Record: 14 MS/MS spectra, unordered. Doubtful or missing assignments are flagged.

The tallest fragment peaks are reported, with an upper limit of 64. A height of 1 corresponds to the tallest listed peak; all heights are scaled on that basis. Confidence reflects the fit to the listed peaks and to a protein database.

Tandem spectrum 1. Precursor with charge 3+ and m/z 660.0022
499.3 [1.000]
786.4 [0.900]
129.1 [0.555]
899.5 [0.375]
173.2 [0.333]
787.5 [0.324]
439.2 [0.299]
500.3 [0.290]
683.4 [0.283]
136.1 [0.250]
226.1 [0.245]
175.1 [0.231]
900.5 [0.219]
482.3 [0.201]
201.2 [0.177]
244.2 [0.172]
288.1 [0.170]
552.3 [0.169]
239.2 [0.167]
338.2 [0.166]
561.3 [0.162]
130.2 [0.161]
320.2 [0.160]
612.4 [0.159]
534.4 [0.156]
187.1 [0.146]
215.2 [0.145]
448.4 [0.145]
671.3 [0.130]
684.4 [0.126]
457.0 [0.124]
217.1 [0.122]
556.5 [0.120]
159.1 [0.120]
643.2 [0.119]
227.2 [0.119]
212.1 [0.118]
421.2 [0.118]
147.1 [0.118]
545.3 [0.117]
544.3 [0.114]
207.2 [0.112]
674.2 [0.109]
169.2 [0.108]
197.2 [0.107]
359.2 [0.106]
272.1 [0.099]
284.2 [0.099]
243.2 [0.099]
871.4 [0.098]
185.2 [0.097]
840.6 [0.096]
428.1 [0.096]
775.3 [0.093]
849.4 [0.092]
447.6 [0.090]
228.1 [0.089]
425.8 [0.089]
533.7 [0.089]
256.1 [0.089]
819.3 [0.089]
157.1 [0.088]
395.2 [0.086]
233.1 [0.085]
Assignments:
175.1 → y1
288.1 → y2
499.3 → y4
612.4 → y5
683.4 → y6
786.4 → y7
899.5 → y8
201.2 → b2
338.2 → b3
157.1 → y1-H2O
840.6 → y15-H3PO4^2+
320.2 → b3-H2O
421.2 → b4-H3PO4
173.2 → a2
500.3 → y4 isotope
684.4 → y6 isotope
787.5 → y7 isotope
900.5 → y8 isotope
Rank 1: SLHT[Phospho]LFGDKLCAIPNLR (confidence 95%); else S[Phospho]LHTLFGDKLCAIPNLR (confidence 5%)
The doubt is over which residue is modified.
Chemical formula: C85H141N24O26PS
Theoretical neutral mass: 1976.9907 Da
Mass error: -3.0 ppm
Protein: Albumin (Alb, P07724)
Residues: 89-105

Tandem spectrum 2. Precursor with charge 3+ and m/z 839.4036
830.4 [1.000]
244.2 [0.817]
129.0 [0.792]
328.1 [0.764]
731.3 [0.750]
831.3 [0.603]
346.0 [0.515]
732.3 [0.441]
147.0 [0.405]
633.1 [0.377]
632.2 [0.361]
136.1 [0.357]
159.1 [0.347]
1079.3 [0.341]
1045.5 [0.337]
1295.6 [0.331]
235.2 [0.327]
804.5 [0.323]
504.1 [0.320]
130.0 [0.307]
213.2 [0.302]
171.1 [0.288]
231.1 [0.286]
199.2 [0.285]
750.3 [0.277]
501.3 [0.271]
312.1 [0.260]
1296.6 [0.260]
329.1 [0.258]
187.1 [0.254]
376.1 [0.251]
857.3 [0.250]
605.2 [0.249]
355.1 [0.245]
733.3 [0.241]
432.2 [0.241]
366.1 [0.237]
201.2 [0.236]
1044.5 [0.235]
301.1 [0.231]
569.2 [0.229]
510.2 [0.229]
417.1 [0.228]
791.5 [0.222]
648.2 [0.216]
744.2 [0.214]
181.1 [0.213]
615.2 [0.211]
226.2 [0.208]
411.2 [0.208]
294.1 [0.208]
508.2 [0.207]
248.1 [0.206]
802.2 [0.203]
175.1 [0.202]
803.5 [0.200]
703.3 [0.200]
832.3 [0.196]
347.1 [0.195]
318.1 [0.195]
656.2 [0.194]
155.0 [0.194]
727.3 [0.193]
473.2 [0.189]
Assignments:
147.0 → y1
244.2 → y2
750.3 → y6
411.2 → y7^2+
1079.3 → y9
1295.6 → y11
648.2 → y11^2+
501.3 → b5
632.2 → b6
731.3 → b7
366.1 → b7^2+
830.4 → b8
129.0 → y1-H2O
226.2 → y2-H2O
615.2 → b6-NH3
473.2 → a5
605.2 → y5-NH3 or y10^2+
732.3 → b7 isotope
831.3 → b8 isotope
1296.6 → y11 isotope
Rank 1: KGESVMVVPT[Phospho]LSEEEAKQCFPK (confidence 95%); else KGESVMVVPTLS[Phospho]EEEAKQCFPK (confidence 5%)
The doubt is over which residue is modified.
Chemical formula: C106H175N26O38PS2
Theoretical neutral mass: 2515.1740 Da
Mass error: +6.0 ppm
Protein: Peroxiredoxin-6 (Prdx6, O08709)
Residues: 183-204

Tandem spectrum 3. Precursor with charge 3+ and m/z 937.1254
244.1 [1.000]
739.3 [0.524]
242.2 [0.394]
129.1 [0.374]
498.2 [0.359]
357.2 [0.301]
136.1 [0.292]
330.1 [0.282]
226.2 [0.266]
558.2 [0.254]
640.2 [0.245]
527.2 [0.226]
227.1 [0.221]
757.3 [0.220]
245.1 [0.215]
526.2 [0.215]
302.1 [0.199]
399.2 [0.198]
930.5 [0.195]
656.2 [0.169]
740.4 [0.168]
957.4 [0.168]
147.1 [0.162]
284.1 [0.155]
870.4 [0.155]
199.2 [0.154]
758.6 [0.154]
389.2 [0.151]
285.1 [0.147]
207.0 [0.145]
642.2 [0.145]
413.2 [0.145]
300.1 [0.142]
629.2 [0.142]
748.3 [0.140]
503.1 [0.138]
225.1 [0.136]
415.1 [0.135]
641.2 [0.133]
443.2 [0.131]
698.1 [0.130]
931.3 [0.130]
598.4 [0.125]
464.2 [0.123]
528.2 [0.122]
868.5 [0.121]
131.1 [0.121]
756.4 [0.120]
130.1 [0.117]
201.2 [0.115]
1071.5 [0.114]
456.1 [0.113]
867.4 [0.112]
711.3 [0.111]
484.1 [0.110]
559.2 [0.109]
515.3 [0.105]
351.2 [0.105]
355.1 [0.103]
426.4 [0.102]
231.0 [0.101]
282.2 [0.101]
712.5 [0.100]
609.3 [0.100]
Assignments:
147.1 → y1
244.1 → y2
357.2 → y3
456.1 → y4
527.2 → y5
656.2 → y6
757.3 → y7
870.4 → y8
957.4 → y9
1071.5 → y10
242.2 → b2
389.2 → b3
526.2 → b4
640.2 → b5
739.3 → b6
867.4 → b7
748.3 → b13^2+
129.1 → y1-H2O
225.1 → b2-NH3
498.2 → a4
641.2 → b5 isotope
740.4 → b6 isotope
Rank 1: IQFHNVKPECLDAY[Phospho]NSLTEAVLPK (confidence 85%); else IQFHNVKPECLDAYNS[Phospho]LTEAVLPK (confidence 15%)
The doubt is over which residue is modified.
Chemical formula: C123H194N31O40PS
Theoretical neutral mass: 2808.3558 Da
Mass error: -0.5 ppm
Protein: Protein NipSnap homolog 1 (Nipsnap1, O55125)
Residues: 74-97

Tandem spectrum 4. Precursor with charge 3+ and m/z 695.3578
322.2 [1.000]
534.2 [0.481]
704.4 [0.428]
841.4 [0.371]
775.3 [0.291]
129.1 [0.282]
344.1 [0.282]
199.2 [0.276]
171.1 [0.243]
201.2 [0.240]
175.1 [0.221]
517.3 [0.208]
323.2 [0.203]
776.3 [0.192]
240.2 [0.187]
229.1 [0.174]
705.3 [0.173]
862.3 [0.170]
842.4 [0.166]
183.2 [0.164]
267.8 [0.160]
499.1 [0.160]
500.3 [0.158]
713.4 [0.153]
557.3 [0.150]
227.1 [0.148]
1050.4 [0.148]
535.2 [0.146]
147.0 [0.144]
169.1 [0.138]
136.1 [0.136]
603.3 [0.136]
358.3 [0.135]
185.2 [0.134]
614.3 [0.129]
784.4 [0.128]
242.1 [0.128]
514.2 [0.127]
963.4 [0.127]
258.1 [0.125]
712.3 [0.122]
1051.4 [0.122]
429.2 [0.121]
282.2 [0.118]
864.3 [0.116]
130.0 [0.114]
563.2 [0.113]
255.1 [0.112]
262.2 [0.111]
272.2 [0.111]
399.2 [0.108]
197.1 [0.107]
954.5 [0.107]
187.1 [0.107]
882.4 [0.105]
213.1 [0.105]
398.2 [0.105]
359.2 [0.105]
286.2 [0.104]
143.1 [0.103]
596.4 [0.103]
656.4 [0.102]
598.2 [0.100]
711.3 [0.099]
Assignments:
175.1 → y1
322.2 → y2
534.2 → y4
267.8 → y4^2+
704.4 → y6
775.3 → y7
862.3 → y8
963.4 → y9
171.1 → b3^2+
557.3 → b5
656.4 → b6
713.4 → b7
784.4 → b8
841.4 → b9
954.5 → b10
535.2 → y4 isotope
705.3 → y6 isotope
842.4 → b9 isotope
Rank 1: KVICLVGAGIS[Phospho]TSAGIPDFR (confidence 90%); else KVICLVGAGIST[Phospho]SAGIPDFR (confidence 5%)
The doubt is over which residue is modified.
Chemical formula: C89H151N24O29PS
Theoretical neutral mass: 2083.0537 Da
Mass error: -1.0 ppm
Protein: NAD-dependent protein deacetylase sirtuin-2 (Sirt2, Q8VDQ8)
Residues: 78-97

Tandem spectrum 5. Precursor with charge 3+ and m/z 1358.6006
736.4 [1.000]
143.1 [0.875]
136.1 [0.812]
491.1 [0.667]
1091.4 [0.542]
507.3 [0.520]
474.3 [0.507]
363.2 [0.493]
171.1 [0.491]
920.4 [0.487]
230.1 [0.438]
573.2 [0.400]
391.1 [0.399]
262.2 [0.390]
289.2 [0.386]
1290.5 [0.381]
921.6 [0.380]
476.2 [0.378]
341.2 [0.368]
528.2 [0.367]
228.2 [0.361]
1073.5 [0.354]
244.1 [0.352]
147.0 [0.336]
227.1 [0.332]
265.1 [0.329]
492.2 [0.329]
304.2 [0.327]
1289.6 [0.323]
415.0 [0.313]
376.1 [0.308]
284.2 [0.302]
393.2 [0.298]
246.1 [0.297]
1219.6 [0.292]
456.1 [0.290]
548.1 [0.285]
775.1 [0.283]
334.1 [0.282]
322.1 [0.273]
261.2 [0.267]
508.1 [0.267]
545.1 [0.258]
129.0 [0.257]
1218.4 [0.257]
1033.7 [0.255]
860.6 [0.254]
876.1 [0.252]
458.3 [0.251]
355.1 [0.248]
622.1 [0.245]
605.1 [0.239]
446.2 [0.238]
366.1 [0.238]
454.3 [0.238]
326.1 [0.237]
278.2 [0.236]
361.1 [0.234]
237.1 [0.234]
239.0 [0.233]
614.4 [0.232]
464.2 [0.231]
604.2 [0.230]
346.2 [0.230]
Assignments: none
Rank 1: unidentified

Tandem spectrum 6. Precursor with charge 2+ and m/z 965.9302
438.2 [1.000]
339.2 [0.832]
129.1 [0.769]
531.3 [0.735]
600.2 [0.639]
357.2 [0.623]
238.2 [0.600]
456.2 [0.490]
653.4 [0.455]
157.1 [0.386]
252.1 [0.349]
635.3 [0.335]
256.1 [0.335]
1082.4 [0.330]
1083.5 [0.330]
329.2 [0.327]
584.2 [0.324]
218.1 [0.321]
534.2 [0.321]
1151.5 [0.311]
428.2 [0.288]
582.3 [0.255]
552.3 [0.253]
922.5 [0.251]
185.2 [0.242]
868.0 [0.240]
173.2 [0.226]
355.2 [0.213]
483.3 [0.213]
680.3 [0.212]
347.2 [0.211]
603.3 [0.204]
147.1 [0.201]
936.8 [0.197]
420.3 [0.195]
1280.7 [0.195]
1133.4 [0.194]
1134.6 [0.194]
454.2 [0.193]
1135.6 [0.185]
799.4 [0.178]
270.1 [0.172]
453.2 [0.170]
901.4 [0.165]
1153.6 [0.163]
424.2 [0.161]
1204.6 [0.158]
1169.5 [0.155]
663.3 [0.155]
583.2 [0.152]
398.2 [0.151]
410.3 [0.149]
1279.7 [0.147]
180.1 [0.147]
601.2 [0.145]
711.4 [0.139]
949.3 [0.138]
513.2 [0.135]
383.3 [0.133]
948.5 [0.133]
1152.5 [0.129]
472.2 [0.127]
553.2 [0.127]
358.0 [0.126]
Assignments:
147.1 → y1
218.1 → y2
347.2 → y3
531.3 → y5
1083.5 → y10
922.5 → y17^2+
185.2 → b2
256.1 → b3
357.2 → b4
456.2 → b5
584.2 → b6
453.2 → b9^2+
129.1 → y1-H2O
513.2 → y5-H2O
600.2 → y6-H3PO4
680.3 → y6-H2O
799.4 → y8-H3PO4
1082.4 → y11-H3PO4
238.2 → b3-H2O
339.2 → b4-H2O
438.2 → b5-H2O
653.4 → b7-H3PO4
157.1 → a2
428.2 → a5
329.2 → a4 or y3-H2O
358.0 → b4 isotope
601.2 → y6-H3PO4 isotope
Rank 1: SPATVKS[Phospho]PGEAKS[Phospho]PSEAK (confidence 95%)
Chemical formula: C75H129N21O34P2
Theoretical neutral mass: 1929.8486 Da
Mass error: -1.4 ppm
Protein: Neurofilament heavy polypeptide (Nefh, P19246)

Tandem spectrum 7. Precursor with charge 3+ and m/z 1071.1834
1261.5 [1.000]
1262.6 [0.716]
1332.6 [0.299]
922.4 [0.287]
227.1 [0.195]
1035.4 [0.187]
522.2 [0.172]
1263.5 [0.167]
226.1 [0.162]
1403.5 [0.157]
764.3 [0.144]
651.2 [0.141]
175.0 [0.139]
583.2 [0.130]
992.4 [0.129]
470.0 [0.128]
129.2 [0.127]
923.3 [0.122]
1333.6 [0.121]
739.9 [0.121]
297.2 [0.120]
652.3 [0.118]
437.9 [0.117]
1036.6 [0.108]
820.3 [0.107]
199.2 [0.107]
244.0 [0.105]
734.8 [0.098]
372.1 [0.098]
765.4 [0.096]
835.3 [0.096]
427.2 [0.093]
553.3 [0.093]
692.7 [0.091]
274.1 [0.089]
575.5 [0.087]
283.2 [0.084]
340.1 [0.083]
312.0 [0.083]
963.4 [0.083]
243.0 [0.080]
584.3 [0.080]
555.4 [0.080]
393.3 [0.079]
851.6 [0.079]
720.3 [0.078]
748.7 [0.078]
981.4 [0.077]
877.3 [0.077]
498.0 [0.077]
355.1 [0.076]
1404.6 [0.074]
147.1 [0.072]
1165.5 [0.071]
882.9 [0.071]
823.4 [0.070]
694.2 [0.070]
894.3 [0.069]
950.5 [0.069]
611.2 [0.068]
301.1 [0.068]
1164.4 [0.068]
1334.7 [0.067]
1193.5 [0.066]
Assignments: none
Rank 1: no peptide assigned

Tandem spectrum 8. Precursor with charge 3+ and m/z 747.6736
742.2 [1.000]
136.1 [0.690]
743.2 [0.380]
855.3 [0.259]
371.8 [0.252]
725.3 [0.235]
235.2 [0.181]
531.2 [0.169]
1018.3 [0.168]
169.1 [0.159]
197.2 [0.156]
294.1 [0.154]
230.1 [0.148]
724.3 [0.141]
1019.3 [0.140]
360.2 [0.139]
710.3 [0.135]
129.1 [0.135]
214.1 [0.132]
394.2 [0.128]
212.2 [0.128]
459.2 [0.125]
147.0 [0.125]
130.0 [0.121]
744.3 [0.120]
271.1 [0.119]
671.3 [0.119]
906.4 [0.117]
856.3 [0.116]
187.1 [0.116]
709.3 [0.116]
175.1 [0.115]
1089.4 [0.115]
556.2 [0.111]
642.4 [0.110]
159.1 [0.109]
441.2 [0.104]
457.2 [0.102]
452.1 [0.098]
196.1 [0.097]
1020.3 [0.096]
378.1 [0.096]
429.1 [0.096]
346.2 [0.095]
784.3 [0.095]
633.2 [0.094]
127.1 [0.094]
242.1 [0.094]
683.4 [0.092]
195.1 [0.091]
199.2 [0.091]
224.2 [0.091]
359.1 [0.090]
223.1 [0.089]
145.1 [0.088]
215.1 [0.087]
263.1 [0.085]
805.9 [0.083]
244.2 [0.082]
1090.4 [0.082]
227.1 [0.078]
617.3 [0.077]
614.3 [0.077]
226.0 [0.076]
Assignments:
147.0 → y1
394.2 → y4
531.2 → y5
742.2 → y7
371.8 → y7^2+
855.3 → y8
1018.3 → y9
1089.4 → y10
709.3 → y13^2+
145.1 → b2
271.1 → b4-H3PO4
136.1 → immonium Y
743.2 → y7 isotope
856.3 → y8 isotope
1090.4 → y10 isotope
Rank 1: GSS[Phospho]GPPVYVDLAYIPNHCSGK (confidence 60%); else GSSGPPVY[Phospho]VDLAYIPNHCSGK (confidence 20%); else GS[Phospho]SGPPVYVDLAYIPNHCSGK (confidence 20%)
The doubt is over which residue is modified.
Protein: Microtubule-associated protein 1A (Map1a, Q9QYR6)
Residues: 2658-2678

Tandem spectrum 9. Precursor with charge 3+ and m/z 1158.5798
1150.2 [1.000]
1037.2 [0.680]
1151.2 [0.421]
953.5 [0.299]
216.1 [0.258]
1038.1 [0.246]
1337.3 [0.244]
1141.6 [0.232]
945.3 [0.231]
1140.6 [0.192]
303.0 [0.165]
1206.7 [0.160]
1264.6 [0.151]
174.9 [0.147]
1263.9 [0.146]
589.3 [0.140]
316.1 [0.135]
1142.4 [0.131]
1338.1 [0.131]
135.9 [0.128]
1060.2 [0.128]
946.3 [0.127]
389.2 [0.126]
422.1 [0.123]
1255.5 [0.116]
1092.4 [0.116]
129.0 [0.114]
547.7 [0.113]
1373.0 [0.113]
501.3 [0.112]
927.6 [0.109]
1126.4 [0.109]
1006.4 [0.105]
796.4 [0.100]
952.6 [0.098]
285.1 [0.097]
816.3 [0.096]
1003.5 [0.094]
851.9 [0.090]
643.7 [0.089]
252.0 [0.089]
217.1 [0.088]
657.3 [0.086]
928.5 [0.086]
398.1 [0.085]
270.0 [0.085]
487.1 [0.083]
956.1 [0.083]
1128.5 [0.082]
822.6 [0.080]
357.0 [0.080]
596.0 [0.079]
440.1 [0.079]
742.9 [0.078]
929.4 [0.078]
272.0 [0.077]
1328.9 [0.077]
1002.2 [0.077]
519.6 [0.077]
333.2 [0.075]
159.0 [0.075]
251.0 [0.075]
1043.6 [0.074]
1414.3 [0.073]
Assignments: none
Rank 1: unknown

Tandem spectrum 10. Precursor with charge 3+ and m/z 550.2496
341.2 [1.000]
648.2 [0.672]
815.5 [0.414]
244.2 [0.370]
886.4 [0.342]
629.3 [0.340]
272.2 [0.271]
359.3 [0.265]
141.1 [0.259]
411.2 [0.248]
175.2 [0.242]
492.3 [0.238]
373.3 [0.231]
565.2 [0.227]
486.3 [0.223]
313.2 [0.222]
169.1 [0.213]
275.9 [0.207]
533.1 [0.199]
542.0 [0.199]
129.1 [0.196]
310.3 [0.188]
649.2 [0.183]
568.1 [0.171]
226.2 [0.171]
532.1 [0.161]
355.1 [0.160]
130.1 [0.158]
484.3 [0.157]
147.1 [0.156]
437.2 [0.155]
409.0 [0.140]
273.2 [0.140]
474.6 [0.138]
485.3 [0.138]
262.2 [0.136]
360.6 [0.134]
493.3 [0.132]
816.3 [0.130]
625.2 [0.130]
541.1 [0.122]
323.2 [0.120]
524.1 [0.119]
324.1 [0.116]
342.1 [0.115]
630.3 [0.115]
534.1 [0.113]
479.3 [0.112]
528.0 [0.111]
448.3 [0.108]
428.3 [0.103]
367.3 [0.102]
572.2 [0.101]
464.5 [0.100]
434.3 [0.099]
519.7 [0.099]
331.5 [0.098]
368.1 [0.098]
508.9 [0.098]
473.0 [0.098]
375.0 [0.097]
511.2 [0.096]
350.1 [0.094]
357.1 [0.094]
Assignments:
147.1 → y1
341.2 → y3
428.3 → y4
485.3 → y5
572.2 → y6
629.3 → y7
815.5 → y9
886.4 → y10
492.3 → y11^2+
411.2 → b3
565.2 → b5
511.2 → b10^2+
129.1 → y1-H2O
323.2 → y3-H2O
313.2 → b3-H3PO4
648.2 → b6-H2O
226.2 → b2-H2O or y2-H2O
244.2 → y2 or b2
630.3 → y7 isotope
Rank 1: SRS[Phospho]PGTPAGEGSGSPPK (confidence 90%); else S[Phospho]RSPGTPAGEGSGSPPK (confidence 5%)
The doubt is over which residue is modified.
Chemical formula: C64H106N21O28P
Theoretical neutral mass: 1647.7254 Da
Mass error: +1.0 ppm
Protein: Alpha-adducin (Add1, Q9QYC0)
Residues: 353-369

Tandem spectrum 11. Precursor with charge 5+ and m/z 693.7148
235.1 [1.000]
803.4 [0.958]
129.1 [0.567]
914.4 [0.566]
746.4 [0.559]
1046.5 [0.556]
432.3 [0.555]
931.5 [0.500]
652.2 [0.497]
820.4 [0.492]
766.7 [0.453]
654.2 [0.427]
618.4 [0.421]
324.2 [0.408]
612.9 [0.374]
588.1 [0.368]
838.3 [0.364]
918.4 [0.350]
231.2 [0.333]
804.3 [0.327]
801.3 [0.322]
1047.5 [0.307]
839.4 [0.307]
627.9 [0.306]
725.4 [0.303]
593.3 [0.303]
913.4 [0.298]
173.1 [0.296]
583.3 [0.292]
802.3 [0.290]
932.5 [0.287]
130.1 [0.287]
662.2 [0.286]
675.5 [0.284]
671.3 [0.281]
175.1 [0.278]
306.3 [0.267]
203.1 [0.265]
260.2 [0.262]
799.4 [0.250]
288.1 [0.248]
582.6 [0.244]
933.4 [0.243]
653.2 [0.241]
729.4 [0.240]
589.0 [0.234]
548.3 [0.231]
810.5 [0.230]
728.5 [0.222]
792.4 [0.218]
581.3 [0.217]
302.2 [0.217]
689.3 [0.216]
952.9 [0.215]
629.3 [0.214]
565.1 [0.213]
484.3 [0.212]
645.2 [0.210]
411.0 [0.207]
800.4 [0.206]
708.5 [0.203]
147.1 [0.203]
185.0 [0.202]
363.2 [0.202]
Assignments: none
Rank 1: unassigned

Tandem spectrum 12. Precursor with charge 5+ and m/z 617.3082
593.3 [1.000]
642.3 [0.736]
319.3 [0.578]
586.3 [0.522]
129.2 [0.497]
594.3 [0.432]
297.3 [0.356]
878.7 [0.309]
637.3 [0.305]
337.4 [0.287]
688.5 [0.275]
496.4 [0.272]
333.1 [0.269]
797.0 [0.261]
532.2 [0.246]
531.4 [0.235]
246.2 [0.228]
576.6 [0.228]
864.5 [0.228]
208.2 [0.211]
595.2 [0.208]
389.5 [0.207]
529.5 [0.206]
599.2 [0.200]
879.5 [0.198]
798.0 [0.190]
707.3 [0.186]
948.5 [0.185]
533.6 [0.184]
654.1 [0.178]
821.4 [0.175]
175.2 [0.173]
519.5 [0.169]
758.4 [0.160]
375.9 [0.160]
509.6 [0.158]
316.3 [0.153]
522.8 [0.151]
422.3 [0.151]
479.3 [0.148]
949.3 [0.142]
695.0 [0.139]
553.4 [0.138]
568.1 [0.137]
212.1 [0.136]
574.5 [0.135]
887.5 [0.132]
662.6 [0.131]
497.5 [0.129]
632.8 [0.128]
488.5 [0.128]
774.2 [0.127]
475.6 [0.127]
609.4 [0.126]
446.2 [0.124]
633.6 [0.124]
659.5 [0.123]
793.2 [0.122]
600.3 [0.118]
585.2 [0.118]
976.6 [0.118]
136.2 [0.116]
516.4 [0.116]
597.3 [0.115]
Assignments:
175.2 → y1
333.1 → y3
496.4 → y4
593.3 → y5
297.3 → y5^2+
707.3 → y6
637.3 → b6
319.3 → b6^2+
375.9 → b7^2+
821.4 → b8
797.0 → b15^2+
878.7 → b16^2+
586.3 → b16^3+
642.3 → b18^3+
129.2 → a1
136.2 → immonium Y
594.3 → y5 isotope
Rank 1: RGHSAQIAKPVRPGHYPASS[Phospho]PTNPYGTR (confidence 45%); else RGHSAQIAKPVRPGHYPASSPT[Phospho]NPYGTR (confidence 20%); else RGHSAQIAKPVRPGHY[Phospho]PASSPTNPYGTR (confidence 15%); else RGHSAQIAKPVRPGHYPAS[Phospho]SPTNPYGTR (confidence 15%)
The doubt is over which residue is modified.
Protein: Kinesin heavy chain isoform 5A (Kif5a, P33175)
Residues: 912-939

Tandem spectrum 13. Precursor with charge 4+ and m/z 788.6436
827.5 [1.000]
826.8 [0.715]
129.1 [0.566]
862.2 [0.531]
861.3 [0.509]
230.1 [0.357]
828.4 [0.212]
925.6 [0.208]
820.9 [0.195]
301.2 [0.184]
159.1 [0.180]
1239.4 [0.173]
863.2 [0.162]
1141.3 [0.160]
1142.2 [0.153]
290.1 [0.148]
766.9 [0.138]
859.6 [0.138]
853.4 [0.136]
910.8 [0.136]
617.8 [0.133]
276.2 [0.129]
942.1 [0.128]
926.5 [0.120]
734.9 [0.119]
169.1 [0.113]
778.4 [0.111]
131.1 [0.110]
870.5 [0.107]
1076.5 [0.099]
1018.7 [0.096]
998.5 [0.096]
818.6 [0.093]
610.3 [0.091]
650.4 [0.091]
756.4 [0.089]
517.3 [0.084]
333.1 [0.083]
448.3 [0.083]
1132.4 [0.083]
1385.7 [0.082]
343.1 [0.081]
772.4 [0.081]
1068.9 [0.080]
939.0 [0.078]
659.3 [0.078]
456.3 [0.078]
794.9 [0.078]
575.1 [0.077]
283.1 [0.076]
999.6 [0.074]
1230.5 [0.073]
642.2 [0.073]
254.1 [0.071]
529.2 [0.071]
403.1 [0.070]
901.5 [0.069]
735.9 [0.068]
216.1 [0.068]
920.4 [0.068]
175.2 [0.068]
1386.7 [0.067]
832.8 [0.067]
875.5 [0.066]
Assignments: none
Rank 1: none found

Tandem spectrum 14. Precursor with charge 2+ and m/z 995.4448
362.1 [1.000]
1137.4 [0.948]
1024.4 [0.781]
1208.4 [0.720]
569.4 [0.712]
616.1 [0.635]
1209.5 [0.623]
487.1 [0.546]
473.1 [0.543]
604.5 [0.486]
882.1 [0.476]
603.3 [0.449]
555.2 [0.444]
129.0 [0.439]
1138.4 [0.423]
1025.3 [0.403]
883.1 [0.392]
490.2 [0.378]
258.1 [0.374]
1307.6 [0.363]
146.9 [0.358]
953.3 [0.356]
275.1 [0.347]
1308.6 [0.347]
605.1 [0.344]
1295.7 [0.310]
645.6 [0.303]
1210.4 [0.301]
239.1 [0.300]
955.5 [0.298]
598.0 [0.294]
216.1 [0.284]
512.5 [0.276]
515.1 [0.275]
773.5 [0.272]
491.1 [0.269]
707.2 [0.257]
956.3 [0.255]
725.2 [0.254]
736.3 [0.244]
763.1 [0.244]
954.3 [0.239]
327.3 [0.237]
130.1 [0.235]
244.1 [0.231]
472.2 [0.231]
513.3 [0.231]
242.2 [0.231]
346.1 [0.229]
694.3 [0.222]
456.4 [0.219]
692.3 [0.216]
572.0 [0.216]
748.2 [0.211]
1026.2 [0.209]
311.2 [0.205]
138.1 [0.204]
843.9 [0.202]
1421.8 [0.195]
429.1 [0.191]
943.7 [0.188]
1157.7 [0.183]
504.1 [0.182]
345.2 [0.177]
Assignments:
146.9 → y1
275.1 → y2
362.1 → y3
490.2 → y4
603.3 → y5
773.5 → y7
1157.7 → y11
515.1 → b4
694.3 → b12^2+
129.0 → y1-H2O
345.2 → y3-NH3
472.2 → y4-H2O
487.1 → a4
258.1 → b2-NH3 or y2-NH3
Rank 1: [Gln->pyro-Glu]-QYCHT[Phospho]HEAALAVIQSQK (confidence 90%); else [Gln->pyro-Glu]-QYCHTHEAALAVIQS[Phospho]QK (confidence 5%)
The doubt is over which residue is modified.
Chemical formula: C83H129N24O29PS
Theoretical neutral mass: 1988.8816 Da
Mass error: -3.3 ppm
Protein: C-type lectin domain family 2 member L (Clec2l, P0C7M9)
Residues: 123-139

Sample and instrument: The specimen is from Mus musculus. The instrument in this experiment was Orbitrap Fusion Lumos. Fragment m/z values are accurate only to about 0.5.